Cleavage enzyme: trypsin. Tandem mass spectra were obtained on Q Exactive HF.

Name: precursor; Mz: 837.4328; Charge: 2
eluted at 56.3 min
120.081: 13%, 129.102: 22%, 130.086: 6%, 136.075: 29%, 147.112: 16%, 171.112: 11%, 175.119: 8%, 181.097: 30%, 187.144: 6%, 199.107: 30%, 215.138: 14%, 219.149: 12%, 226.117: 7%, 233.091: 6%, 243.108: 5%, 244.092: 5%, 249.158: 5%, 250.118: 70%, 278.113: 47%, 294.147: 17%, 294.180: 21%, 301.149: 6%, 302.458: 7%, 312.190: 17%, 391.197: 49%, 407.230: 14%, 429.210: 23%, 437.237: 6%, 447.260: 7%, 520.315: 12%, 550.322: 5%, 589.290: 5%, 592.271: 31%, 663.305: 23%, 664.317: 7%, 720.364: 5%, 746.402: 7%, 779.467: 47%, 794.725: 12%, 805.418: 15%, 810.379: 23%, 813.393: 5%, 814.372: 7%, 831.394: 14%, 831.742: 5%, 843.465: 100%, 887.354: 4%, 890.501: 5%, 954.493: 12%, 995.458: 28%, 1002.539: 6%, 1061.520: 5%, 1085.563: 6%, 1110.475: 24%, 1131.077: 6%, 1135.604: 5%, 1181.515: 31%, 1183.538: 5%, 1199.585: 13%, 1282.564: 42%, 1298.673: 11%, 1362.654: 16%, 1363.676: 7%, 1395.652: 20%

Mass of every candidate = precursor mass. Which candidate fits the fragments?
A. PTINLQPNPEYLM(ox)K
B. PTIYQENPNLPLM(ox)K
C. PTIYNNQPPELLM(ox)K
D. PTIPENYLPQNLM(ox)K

PTIYNNQPPELLM(ox)K, labeled C. Matched b and y ions: 6 for A, 7 for B, 13 for C and 6 for D.

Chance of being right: 0.99
Peak annotations: y(7) at 843.465; int(IYN) at 391.197; y(7)-CH4SO at 779.467; b(2) at 199.107; b(2)-H2O at 181.097; imm(Y) at 136.075; y(1)-H2O at 129.102; b(3)-H2O at 294.180; y(2) at 294.147; b(3) at 312.190; y(11) at 1362.654; y(1) at 147.112; y(3) at 407.230; b(7) at 831.394; y(10) at 1199.585; y(4) at 520.315; y(8)-NH3 at 954.493; y(11)-CH4SO at 1298.673; a(2) at 171.112; b(7)-NH3 at 814.372; y(6) at 746.402; b(12)-NH3 at 1363.676; y(9) at 1085.563; int(PPEL) at 437.237; y(1)-NH3 at 130.086; int(PPELL) at 550.322; b(7)-H2O at 813.393; y(10)-CH4SO at 1135.604; b(5) at 589.290